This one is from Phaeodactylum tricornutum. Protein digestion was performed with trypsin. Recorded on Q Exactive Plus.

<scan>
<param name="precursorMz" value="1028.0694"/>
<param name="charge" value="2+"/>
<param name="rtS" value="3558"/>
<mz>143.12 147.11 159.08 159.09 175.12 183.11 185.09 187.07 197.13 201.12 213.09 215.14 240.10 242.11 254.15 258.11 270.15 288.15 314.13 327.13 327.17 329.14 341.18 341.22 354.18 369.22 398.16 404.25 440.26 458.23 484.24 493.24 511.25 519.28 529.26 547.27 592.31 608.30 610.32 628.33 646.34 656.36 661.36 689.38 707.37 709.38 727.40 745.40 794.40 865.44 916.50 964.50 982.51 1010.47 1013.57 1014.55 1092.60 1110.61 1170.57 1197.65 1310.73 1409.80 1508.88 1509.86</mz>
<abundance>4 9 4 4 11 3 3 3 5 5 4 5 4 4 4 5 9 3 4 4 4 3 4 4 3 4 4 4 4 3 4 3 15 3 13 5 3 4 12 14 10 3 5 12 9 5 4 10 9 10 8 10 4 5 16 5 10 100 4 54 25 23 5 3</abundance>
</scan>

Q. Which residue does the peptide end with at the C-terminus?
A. That is lysine (K).

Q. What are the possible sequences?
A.
- ASTSSLVVISPPGGIGEVSAVK | 99%

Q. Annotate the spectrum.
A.
147.11: y1
159.08: b2
183.11: int(SL-H2O)
185.09: int(SP)
187.07: int(GE)
201.12: int(SL)
242.11: b3-H2O
270.15: int(SSL-H2O)
288.15: int(SSL)
329.14: b4-H2O
404.25: y4
511.25: int(PGGIGE)
519.28: a6
529.26: b6-H2O
547.27: b6
628.33: b7-H2O
646.34: b7
689.38: y7
727.40: b8-H2O
745.40: b8
916.50: y10
1013.57: y11
1092.60: y12-H2O
1110.61: y12
1197.65: y13
1310.73: y14
1409.80: y15
1508.88: y16

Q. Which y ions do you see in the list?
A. y1, y4, y7, y10, y11, y12, y13, y14, y15 and y16.

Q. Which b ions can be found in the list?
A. b2, b6, b7 and b8.